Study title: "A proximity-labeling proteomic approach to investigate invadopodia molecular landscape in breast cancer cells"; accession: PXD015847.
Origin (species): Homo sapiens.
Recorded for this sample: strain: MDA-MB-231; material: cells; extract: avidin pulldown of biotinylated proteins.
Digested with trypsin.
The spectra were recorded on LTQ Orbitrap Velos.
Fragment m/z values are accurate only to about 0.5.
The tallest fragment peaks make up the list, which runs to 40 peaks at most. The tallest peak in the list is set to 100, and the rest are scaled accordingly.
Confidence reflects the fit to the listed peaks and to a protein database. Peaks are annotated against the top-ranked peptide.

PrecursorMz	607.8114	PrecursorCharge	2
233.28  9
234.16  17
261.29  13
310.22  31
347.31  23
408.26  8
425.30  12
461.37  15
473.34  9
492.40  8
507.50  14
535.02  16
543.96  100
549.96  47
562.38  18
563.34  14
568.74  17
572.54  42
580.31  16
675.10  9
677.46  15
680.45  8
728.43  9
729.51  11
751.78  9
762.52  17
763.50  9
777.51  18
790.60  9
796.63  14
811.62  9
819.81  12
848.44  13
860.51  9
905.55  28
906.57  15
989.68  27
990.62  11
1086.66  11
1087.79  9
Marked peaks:
310.22 → y2+
408.26 → y3-NH3+
425.30 → y3+
535.02 → b10++ or y10-H2O++
543.96 → y10++
562.38 → y4+
762.52 → y6+
763.50 → y6+ 13C
790.60 → b8+
905.55 → b9+
906.57 → b9+ 13C
989.68 → y9+
990.62 → y9+ 13C
1086.66 → y10+
1087.79 → y10+ 13C
Best candidate: [Carbamidomethyl]-APGGLSLHDYK (confidence 70%); else something else (confidence 30%)
Precursor neutral mass: 1213.608 Da